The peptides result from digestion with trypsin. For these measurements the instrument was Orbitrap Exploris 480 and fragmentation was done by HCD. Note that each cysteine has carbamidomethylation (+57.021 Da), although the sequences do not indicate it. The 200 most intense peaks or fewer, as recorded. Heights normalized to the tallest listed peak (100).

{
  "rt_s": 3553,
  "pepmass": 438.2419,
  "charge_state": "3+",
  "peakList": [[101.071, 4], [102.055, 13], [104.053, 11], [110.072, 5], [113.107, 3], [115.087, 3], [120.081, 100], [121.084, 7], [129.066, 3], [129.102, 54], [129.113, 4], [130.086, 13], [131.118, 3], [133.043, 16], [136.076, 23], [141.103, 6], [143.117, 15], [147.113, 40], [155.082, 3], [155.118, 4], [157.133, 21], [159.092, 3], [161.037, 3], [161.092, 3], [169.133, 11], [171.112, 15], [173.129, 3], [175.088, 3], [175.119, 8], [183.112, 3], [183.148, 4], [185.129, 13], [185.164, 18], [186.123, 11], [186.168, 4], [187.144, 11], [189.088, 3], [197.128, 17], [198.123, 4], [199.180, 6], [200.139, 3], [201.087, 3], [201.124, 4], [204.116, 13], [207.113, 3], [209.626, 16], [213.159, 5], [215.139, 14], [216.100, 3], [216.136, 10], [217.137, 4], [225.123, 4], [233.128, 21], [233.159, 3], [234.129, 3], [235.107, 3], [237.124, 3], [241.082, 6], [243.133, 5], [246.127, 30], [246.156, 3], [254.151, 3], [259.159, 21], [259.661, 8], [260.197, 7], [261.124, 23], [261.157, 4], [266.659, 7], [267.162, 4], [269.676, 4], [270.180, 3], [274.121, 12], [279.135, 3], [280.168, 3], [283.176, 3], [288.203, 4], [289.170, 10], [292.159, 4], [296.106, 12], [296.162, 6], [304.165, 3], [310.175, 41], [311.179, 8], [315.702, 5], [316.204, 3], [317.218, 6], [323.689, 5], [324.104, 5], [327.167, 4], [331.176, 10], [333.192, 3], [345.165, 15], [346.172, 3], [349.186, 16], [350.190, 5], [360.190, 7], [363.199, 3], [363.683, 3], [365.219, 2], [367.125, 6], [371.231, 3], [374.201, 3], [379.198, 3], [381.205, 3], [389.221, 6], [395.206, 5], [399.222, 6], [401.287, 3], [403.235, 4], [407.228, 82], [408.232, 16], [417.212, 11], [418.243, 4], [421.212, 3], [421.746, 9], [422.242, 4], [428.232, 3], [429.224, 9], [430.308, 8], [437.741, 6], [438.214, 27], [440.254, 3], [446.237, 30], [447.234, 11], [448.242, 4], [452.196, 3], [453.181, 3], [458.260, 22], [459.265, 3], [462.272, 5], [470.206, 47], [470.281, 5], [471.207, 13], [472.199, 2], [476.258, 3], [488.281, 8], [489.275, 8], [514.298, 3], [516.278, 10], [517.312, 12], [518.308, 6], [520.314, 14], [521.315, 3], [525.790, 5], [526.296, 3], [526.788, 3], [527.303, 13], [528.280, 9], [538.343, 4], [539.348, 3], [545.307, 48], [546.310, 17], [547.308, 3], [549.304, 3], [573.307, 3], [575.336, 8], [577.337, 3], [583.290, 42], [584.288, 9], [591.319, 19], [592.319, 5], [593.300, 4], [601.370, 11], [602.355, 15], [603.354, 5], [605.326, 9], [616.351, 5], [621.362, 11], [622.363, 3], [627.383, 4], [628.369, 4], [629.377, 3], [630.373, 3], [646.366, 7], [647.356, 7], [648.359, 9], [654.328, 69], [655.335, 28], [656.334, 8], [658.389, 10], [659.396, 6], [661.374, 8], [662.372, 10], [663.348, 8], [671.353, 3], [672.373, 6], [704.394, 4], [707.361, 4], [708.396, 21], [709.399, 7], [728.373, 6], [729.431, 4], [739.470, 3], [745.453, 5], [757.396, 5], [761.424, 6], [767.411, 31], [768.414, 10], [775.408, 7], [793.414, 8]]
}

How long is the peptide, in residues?
It has 11 residues.

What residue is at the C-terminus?
It is lysine (K).

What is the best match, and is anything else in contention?
SKELFSTLPYK
Confidence in the match: very high
Competing matches: n/a

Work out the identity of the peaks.
102.06 [imm. E], 120.08 [imm. F], 121.08 [imm. F 13C], 129.10 [y1-H2O], 130.09 [y1-NH3], 136.08 [imm. Y], 147.11 [y1], 198.12 [b2-H2O], 204.12 [y3²⁺], 216.14 [b2], 310.18 [y2], 311.18 [y2 13C], 327.17 [b3-H2O], 371.23 [internal-KEL], 389.22 [y3-H2O], 399.22 [internal-STLP], 407.23 [y3], 408.23 [y3 13C], 428.23 [y7²⁺], 440.25 [b4-H2O], 458.26 [b4], 459.27 [b4 13C], 476.26 [y8-NH3²⁺], 520.31 [y4], 521.32 [y4 13C], 549.30 [y9²⁺], 577.34 [a5], 605.33 [b5], 621.36 [y5], 622.36 [y5 13C], 708.40 [y6], 709.40 [y6 13C], 775.41 [b7-H2O], 793.41 [b7]
Further peaks fit a co-eluting peptide: GKYPVLAICYK, charge 3, m/z 437.91; its peaks: 186.12 [b2], 349.19 [b3], 446.24 [b4], 470.21 [y3], 545.31 [b5], 583.29 [y4], 654.33 [y5], 658.39 [b6], 729.43 [b7], 767.41 [y6]